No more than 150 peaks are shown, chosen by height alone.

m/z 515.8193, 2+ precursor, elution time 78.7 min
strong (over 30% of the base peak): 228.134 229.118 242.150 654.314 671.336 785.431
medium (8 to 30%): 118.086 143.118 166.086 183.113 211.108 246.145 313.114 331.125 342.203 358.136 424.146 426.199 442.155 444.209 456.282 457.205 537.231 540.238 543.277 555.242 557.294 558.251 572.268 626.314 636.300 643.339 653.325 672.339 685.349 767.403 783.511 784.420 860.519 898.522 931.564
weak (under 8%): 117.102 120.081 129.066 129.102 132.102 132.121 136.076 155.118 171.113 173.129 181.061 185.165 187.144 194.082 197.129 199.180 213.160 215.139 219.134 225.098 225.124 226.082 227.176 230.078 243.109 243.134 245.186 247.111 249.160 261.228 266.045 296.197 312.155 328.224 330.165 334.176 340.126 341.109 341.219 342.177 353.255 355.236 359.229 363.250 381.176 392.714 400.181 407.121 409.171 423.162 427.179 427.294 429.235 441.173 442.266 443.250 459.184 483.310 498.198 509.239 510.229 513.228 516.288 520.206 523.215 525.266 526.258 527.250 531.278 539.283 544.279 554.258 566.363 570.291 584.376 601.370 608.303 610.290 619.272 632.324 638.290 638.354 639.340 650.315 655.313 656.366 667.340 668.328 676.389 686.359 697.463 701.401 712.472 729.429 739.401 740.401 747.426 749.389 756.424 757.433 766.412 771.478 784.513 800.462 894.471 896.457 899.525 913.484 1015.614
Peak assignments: 132.102 y_1 | 359.229 y_3 | 456.282 y_4 | 584.376 y_5 | 697.463 y_6 | 860.519 y_7 | 931.564 y_8 | 171.113 b_2 | 334.176 b_3 | 771.478 b_7 | 242.150 y_2-H2O | 243.134 y_2-NH3 | 341.219 y_3-H2O | 342.203 y_3-NH3 | 143.118 a_2 | 136.076 imm Y
Putative peptide: VAYLKPVQL
Posterior probability: 0.90
Molecular formula: C50H83N11O12; Monoisotopic mass: 1029.6223 Da; Cleavages seen: 8 of 8; Residues the ladder does not order: none
Likely co-fragmented peptide: VM[+15.9949]APRTLLL (2+), giving 245.186 y_2 | 247.111 b_2 | 712.472 y_6 | 783.511 y_7 | 785.431 b_7 | 898.522 b_8

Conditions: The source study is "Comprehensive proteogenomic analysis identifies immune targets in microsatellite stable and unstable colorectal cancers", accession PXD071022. The sample comes from Homo sapiens. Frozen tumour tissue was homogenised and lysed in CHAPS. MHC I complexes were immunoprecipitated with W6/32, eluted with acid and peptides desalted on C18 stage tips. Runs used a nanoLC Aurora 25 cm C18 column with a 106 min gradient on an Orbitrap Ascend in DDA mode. Sample details: material: primary tumor tissue (colon); clinical group: gastrointestinal stromal tumor; extract: HLA class I peptides (W6/32 immunoprecipitation). Keep in mind that nobody digested this sample with a protease before measuring it. Measured on Orbitrap Ascend.